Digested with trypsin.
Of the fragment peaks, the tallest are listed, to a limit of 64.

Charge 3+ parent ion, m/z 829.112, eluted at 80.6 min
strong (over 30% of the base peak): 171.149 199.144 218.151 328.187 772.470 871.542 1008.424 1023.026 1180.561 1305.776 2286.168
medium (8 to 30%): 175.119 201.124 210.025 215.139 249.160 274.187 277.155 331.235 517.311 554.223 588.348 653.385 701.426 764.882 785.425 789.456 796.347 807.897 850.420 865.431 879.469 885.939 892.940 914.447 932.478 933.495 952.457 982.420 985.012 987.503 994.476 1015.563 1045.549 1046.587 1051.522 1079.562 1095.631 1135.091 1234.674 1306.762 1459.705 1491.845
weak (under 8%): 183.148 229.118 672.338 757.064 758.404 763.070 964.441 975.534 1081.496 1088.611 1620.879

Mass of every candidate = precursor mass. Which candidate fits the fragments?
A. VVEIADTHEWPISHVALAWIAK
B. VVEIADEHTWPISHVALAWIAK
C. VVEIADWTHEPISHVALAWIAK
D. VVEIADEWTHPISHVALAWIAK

Choose A, VVEIADTHEWPISHVALAWIAK.

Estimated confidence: almost certain, 99%
Assignments: a2 171.149 | b2 199.144 | y12 1305.776 | b3 328.187 | y7 772.470 | b10 1180.561 | y8 871.542 | y2 218.151 | y18(2+) 1023.026 | y13 1491.845 | b9 994.476 | y10 1095.631 | b8 865.431 | b18(2+) 985.012 | y19(2+) 1079.562 | y5 588.348 | y17(2+) 987.503 | y12(2+) 653.385 | b16(2+) 892.940 | b14(2+) 807.897 | y20-18(2+) 1135.091 | y4 517.311 | y6 701.426 | y3 331.235 | b13-18 1459.705 | y2-17 201.124 | y15(2+) 879.469 | y20(3+) 763.070 | internal VE 229.118 | y14 1620.879